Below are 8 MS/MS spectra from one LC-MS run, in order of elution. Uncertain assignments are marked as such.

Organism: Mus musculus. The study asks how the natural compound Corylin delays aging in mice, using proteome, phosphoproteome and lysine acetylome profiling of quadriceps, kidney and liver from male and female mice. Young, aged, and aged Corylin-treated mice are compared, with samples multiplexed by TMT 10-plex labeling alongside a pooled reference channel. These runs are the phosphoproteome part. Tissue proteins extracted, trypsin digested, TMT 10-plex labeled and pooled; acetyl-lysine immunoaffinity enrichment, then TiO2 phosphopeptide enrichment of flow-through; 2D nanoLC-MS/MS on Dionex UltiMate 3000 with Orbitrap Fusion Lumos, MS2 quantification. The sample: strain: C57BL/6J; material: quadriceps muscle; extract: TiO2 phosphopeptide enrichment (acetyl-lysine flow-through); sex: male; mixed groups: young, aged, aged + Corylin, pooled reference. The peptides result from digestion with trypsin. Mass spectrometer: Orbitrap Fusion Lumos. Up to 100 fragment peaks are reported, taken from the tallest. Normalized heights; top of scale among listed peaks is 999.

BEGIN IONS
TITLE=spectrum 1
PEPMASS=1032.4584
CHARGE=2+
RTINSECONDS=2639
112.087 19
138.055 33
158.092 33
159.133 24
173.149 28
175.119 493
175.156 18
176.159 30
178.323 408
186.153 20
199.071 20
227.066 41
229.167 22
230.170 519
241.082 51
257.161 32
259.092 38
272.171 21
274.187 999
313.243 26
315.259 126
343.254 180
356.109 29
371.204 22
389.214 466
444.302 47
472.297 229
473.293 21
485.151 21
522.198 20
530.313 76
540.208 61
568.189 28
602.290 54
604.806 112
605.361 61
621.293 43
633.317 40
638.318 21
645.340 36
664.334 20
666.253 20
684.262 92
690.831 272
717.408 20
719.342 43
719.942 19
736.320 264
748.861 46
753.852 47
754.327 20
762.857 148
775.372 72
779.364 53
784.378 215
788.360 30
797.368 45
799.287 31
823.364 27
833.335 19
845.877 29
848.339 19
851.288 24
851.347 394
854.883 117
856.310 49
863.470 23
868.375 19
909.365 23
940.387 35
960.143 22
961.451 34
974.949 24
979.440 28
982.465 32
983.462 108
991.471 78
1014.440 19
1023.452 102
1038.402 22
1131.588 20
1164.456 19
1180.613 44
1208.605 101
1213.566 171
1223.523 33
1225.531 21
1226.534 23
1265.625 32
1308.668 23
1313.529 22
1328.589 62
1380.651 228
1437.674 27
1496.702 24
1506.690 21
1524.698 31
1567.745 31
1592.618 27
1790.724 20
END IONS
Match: [+229.1629]-IEC[+45.9877]DDK[+229.1629]GDGSC[+47.9847]DVR, probability 90%
Order not shown by the fragments: none
What each peak is: y2 = 274.187 | intact tag = 230.170 | y1 = 175.119 | y3 = 389.214 | b5 = 851.347 | b8++ = 690.831 | b4 = 736.320 | b2 = 472.297 | b8 = 1380.651 | b1 = 343.254 | y9 = 1213.566 | b10++ = 762.857 | a1 = 315.259 | precursor-H2O++ = 1023.452 | b6 = 1208.605 | y6 = 684.262 | int(DK[+229.1629]G) = 530.313 | y10 = 1328.589 | y4 = 540.208 | y8 = 856.310 | b10-H2O++ = 753.852 | a2 = 444.302 | a6 = 1180.613 | b3 = 621.293 | b9++ = 719.342 | b7++ = 633.317 | int(DDK[+229.1629]G) = 645.340 | y1-NH3 = 158.092 | y2-NH3 = 257.161 | b7 = 1265.625 | y7 = 799.287 | b10 = 1524.698 | b9 = 1437.674 | y12 = 1592.618 | a10 = 1496.702 | y3-H2O = 371.204 | int(DK[+229.1629]) = 473.293 | b10-H2O = 1506.690 | y6-H2O = 666.253 | b12 = 1790.724 | y4-H2O = 522.198 | imm(R-NH3) = 112.087 | b5-H2O = 833.335

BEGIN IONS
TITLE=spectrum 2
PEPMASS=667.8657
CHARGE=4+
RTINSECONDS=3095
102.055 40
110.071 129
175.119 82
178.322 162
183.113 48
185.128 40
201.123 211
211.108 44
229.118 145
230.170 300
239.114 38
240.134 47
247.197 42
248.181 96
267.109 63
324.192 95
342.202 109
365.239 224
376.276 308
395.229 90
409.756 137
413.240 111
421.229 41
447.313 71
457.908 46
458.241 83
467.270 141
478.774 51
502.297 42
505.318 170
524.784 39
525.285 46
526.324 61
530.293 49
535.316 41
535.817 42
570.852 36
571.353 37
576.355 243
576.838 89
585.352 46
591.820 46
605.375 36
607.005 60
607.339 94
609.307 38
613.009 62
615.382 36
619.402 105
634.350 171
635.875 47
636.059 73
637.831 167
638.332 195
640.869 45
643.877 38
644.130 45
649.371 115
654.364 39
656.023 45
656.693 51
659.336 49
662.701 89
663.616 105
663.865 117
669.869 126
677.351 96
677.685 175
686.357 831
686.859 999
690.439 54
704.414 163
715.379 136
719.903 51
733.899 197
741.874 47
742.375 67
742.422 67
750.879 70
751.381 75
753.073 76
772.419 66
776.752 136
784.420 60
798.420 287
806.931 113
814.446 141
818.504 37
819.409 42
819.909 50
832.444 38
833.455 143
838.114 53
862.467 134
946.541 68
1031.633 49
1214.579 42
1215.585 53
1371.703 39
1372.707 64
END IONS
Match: [+229.1629]-EVLALLYHEPPEDDK[+229.1629]ASQR, probability 85%
Termini: one end was not made by the enzyme
Order not shown by the fragments: E1-Y7, P11-E12, K15-Q18
What each peak is: y10++ 13C = 686.859 | y10++ = 686.357 | intact tag = 230.170 | y9++ 13C = 638.332 | y9++ = 637.831 | y6++ = 467.270 | y5++ = 409.756 | imm(H) = 110.071 | b9++ = 649.371 | y10-H2O++ = 677.351 | y1 = 175.119 | y11++ 13C = 751.381 | y11++ = 750.879 | y11-H2O++ 13C = 742.375 | y10 13C = 1372.707 | y12++ 13C = 819.909 | b7 = 1031.633 | y11-H2O++ = 741.874 | y10+++ = 457.908 | y7++ 13C = 525.285 | y12++ = 819.409 | imm(E) = 102.055 | y7++ = 524.784 | y10 = 1371.703 | y5 = 818.504

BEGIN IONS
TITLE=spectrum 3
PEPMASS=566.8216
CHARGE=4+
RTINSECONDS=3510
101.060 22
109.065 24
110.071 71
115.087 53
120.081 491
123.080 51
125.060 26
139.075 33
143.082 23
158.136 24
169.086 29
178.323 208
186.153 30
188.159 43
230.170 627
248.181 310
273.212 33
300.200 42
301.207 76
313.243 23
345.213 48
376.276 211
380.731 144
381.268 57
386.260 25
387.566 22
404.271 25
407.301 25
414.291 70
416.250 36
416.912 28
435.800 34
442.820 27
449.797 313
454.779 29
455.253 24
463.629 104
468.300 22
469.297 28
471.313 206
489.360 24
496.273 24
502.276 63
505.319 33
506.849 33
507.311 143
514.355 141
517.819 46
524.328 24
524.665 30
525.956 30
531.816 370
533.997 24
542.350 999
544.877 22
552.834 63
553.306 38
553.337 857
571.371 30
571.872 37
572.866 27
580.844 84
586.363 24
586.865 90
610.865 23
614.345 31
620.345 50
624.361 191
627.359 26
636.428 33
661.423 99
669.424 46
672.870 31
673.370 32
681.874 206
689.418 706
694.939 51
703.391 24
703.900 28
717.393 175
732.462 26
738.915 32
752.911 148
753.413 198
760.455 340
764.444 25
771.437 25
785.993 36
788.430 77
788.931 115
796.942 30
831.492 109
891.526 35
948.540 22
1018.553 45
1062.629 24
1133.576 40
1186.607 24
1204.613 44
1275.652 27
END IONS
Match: unidentified

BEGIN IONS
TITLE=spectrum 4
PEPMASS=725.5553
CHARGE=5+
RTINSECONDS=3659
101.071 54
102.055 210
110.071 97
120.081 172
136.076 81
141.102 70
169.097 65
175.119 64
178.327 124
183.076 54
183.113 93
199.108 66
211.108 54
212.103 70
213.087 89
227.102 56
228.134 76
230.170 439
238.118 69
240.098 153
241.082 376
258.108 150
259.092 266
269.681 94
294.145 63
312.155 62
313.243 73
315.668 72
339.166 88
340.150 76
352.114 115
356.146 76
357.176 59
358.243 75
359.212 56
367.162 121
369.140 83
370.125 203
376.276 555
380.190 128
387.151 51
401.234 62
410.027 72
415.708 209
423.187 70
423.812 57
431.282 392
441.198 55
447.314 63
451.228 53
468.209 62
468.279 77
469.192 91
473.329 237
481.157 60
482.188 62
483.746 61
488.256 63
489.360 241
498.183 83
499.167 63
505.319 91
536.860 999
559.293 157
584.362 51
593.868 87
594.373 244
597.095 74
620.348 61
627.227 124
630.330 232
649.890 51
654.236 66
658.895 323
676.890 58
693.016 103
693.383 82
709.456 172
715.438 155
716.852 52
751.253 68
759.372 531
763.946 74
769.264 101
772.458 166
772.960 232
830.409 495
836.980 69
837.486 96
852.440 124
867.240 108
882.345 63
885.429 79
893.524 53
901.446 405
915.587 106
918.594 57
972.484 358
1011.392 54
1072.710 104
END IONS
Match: [+229.1629]-EEAAEAAAPAS[+79.9663]QN[+0.9840]GDDLENLEDPEK[+229.1629]LK[+229.1629] isolated at M+1, probability 80%; or [+229.1629]-EEAAEAAAPAS[+79.9663]QNGDDLENLEDPEK[+229.1629]LK[+229.1629] isolated at M+2, probability 5%
Either deamidation, or the instrument picked a heavier isotope.
What each peak is (best match): y5++ = 536.860 | y1 = 376.276 | b5 = 759.372 | b6 = 830.409 | intact tag = 230.170 | b7 = 901.446 | b8 = 972.484 | y7++ = 658.895 | y6++ = 594.373 | y2 = 489.360 | y9++ 13C = 772.960 | b4 = 630.330 | imm(E) = 102.055 | y9++ = 772.458 | b3 = 559.293 | y8++ = 715.438 | y5 = 1072.710 | y10++ 13C = 837.486 | int(DP) = 213.087 | int(LEN-H2O) = 339.166 | int(NL) = 228.134 | y5+++ = 358.243 | y9-NH3++ = 763.946 | int(AP-CO) = 141.102 | y10++ = 836.980 | int(PE-CO) = 199.108 | int(AP) = 169.097 | b2 = 488.256 | int(LEN) = 357.176 | y3++ = 423.812 | b1 = 359.212 | int(PE) = 227.102 | imm(Q) = 101.071 | y11++ = 893.524 | y7-H2O++ = 649.890 | int(PEK[+229.1629]) = 584.362

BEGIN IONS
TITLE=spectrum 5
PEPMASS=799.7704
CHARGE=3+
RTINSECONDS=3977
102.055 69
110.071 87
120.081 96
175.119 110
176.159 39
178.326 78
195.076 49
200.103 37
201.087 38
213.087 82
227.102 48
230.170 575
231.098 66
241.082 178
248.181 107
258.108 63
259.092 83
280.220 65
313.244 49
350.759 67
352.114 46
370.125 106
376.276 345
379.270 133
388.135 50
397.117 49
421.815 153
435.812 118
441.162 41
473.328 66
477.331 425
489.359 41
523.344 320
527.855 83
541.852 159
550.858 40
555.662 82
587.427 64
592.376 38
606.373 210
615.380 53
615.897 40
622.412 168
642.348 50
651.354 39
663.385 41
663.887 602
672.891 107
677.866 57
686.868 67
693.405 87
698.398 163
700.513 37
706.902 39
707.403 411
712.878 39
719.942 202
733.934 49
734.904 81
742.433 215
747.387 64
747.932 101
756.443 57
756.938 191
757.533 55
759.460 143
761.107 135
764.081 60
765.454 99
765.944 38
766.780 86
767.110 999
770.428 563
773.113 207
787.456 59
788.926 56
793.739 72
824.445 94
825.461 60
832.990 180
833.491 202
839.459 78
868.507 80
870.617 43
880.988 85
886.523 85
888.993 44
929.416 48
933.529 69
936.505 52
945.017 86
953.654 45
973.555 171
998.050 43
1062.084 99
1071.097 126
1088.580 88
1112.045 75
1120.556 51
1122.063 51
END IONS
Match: [+229.1629]-K[+229.1629]LGLT[+79.9663]EEDSVYVFK[+229.1629] isolated at M+2, probability 98%
Order not shown by the fragments: T5-D8, S9-Y11
What each peak is: b8-H3PO4++ = 663.887 | intact tag = 230.170 | b5-H3PO4++ = 477.331 | b9-H3PO4++ = 707.403 | y1 = 376.276 | y2 = 523.344 | b7-H3PO4++ = 606.373 | b10-H3PO4++ = 756.938 | y3 = 622.412 | b6-H3PO4++ = 541.852 | b3++ = 379.270 | b4++ = 435.812 | imm(F) = 120.081 | imm(E) = 102.055 | b2++ = 350.759 | b1 = 587.427 | b9-H2O++ = 747.387 | b3 = 757.533 | b5-H3PO4 = 953.654 | b4 = 870.617 | b8++ = 712.878 | b2 = 700.513

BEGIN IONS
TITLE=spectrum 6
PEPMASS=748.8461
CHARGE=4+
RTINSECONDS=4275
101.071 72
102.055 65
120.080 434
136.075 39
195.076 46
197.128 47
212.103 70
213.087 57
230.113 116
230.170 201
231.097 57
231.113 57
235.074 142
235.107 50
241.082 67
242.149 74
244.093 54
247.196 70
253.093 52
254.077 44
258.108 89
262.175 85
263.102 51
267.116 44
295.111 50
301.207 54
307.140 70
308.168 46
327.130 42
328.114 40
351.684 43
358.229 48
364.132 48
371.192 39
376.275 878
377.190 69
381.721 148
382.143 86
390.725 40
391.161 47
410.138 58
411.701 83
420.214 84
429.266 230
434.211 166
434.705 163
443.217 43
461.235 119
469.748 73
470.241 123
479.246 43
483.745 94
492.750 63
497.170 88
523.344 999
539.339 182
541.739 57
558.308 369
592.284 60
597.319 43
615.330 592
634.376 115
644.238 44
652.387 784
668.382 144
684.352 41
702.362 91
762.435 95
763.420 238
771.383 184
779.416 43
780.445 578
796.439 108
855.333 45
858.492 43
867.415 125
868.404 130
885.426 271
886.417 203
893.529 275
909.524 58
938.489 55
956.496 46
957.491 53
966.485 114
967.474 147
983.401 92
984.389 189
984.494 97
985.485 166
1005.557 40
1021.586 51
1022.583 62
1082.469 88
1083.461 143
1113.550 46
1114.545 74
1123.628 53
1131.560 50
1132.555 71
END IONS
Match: [+229.1629]-QES[+79.9663]EQGPC[+45.9877]RRHM[+15.9949]EASLQEFK[+229.1629] isolated at M+2, probability 50%; or [+229.1629]-QESEQGPC[+45.9877]RRHM[+15.9949]EAS[+79.9663]LQEFK[+229.1629] isolated at M+2, probability 25%; or [+229.1629]-QESEQ[+0.9840]GPC[+45.9877]RRHM[+15.9949]EAS[+79.9663]LQEFK[+229.1629] isolated at M+1, probability 5%
What each peak is (best match): y2 = 523.344 | y1 = 376.275 | y3 = 652.387 | y4 = 780.445 | imm(F) = 120.080 | y5 = 893.529 | y4-NH3 = 763.420 | intact tag = 230.170 | y4-H2O++ = 381.721 | b7-H3PO4 = 967.474 | b2-NH3 = 470.241 | y3-H2O = 634.376 | y4-H2O = 762.435 | y2++ = 262.175 | imm(Q) = 101.071 | imm(E) = 102.055 | b1 = 358.229 | y4++ = 390.725 | int(LQE) = 371.192

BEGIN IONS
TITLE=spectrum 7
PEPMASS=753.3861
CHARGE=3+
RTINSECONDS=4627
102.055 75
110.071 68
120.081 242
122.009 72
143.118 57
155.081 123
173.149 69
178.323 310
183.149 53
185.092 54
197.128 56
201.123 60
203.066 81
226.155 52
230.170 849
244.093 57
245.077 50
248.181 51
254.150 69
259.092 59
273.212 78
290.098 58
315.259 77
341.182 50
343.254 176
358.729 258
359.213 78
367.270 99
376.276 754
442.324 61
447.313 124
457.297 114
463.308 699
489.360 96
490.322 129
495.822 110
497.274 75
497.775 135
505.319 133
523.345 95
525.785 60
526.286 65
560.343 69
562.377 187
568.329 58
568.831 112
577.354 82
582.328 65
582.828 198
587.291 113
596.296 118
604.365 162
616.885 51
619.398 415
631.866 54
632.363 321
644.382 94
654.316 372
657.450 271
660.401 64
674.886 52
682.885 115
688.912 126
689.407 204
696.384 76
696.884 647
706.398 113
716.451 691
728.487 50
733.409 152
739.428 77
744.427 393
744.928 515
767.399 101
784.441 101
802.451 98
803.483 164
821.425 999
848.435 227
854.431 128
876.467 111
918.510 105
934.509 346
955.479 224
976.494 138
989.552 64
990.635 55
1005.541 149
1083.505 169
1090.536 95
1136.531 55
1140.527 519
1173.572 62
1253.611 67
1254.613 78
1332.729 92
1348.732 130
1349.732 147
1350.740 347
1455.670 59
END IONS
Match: [+229.1629]-IFSEN[+0.9840]IC[+45.9877]GLSDSPGVSK[+229.1629], probability 99%
Order not shown by the fragments: none
What each peak is: b5 = 821.425 | intact tag = 230.170 | y1 = 376.276 | y2 = 463.308 | y5 = 716.451 | b8 = 1140.527 | y4 = 619.398 | y11-NH3++ = 654.316 | b6 = 934.509 | y5++ = 358.729 | imm(F) = 120.081 | y3 = 562.377 | b1 = 343.254 | b7 = 1083.505 | y6 = 803.483 | y8 = 1005.541 | b2 = 490.322 | int(PG) = 155.081 | b4 = 706.398 | y7 = 918.510 | b3 = 577.354 | int(SD) = 203.066 | b9 13C = 1254.613 | a1 = 315.259 | imm(E) = 102.055 | int(PGV) = 254.150 | b9 = 1253.611 | int(LS) = 201.123 | b11 = 1455.670 | int(SDS) = 290.098 | int(SP) = 185.092 | int(EN[+0.9840]) = 245.077 | int(SPGV) = 341.182

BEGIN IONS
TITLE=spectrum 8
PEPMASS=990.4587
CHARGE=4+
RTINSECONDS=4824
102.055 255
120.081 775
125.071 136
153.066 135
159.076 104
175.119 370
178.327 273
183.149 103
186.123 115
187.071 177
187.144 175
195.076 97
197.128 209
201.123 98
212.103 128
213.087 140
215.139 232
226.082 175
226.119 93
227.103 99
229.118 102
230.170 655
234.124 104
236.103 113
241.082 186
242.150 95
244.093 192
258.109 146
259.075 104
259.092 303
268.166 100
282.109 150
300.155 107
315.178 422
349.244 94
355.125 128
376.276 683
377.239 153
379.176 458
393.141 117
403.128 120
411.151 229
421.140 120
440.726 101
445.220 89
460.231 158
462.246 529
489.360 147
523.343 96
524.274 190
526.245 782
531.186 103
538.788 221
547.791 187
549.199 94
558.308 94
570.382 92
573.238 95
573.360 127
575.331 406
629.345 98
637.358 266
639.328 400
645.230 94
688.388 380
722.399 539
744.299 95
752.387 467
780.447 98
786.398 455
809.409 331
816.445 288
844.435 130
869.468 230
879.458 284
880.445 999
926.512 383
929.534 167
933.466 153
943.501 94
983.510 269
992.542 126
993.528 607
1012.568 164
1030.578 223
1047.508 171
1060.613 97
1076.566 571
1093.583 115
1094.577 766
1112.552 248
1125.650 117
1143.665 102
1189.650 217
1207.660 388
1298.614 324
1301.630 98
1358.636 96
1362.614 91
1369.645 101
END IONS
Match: [+229.1629]-FM[+15.9949]LN[+0.9840]GALTIGTMDGANVEMAEEAGEENFFIFGMR, probability 90%
Order not shown by the fragments: G10-M33
What each peak is: b6 = 880.445 | imm(F) = 120.081 | b8 = 1094.577 | intact tag = 230.170 | b7 = 993.528 | b8-H2O = 1076.566 | b4 = 752.387 | b9 = 1207.660 | b4-CH4SO = 688.388 | y1 = 175.119 | b5 = 809.409 | b6-CH4SO = 816.445 | b3 = 637.358 | imm(E) = 102.055 | b8-CH4SO = 1030.578 | b9-H2O = 1189.650 | int(N[+0.9840]GA) = 244.093 | b2 = 524.274 | b7-CH4SO = 929.534 | b1 = 377.239 | int(EAG) = 258.109 | b3-CH4SO = 573.360 | b9-CH4SO = 1143.665 | int(GAL) = 242.150 | a1 = 349.244